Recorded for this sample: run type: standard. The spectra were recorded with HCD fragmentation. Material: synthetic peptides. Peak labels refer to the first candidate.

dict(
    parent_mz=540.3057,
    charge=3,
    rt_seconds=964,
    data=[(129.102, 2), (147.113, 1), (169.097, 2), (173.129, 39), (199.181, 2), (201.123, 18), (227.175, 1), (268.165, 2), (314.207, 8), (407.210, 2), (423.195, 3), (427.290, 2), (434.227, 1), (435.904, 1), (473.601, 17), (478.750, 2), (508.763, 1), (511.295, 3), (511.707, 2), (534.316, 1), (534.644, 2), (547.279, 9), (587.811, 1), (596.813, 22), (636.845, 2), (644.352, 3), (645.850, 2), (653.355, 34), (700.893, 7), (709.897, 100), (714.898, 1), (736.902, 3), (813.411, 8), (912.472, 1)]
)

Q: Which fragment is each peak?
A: 147.113 [y(1)] | 434.227 [y(4)] | 478.750 [y(8)(2+)] | 547.279 [y(9)(2+)] | 596.813 [y(10)(2+)] | 653.355 [y(11)(2+)] | 435.904 [y(11)(3+)] | 709.897 [y(12)(2+)] | 473.601 [y(12)(3+)] | 511.295 [y(13)(3+)] | 201.123 [b(2)] | 314.207 [b(3)] | 427.290 [b(4)] | 736.902 [b(13)(2+)] | 129.102 [y(1)-H2O] | 587.811 [y(10)-H2O(2+)] | 644.352 [y(11)-H2O(2+)] | 700.893 [y(12)-H2O(2+)] | 173.129 [a(2)] | 199.181 [internal IL-CO] | 227.175 [internal IL]

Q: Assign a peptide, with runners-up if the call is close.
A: SILIVHQRTHTGEK
Confidence: very strong